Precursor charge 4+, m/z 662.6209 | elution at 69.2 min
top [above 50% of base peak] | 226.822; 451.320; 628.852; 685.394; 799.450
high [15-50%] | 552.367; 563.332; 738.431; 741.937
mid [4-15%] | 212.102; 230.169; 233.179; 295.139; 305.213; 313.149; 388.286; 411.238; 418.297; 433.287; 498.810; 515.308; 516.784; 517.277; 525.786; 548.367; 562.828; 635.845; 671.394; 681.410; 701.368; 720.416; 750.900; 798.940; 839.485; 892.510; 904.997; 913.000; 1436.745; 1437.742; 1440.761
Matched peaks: 799.450 -> b8++, 685.394 -> b6++, 628.852 -> b5++, 451.320 -> y1, 552.367 -> y2, 563.332 -> b4++, 741.937 -> b7++, 738.431 -> y4, 681.410 -> y3, 433.287 -> b2++, 839.485 -> y5, 212.102 -> internal PN, 305.213 -> whole tag, 517.277 -> y7-NH3++, 498.810 -> b3++, 525.786 -> y7++, 313.149 -> internal PNT, 516.784 -> y7-H2O++, 720.416 -> y4-H2O, 411.238 -> y5-H2O++, 295.139 -> internal PNT-H2O, 904.997 -> b10++
Best match: [TMTpro]-QK[TMTpro]MEMLIDPNTGETK[TMTpro]
Certainty: confident
Alternatives: nothing close
Monoisotopic mass: 2646.4542 Da | Matched intensity: 74% | Bonds covered: 12 of 14 | Organism: Bdellovibrio bacteriovorus

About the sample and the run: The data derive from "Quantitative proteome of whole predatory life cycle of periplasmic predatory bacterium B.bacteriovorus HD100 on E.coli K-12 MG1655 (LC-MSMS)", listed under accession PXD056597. The sample under study is from Bdellovibrio bacteriovorus HD100. Cell pellets boiled in SDS/DTT, SP3 cleanup, trypsin digestion, TMTpro 18-plex labelling with pooled reference, high-pH reversed-phase prefractionation into 9 pools, nano-LC C18 DDA on Orbitrap with HCD. Sample details: strain: HD100 and K-12 MG1655; material: cell pellet; genotype: wild type; medium: Ca/HEPES buffer. The protease here was trypsin. The measurements were made on Orbitrap Fusion Lumos.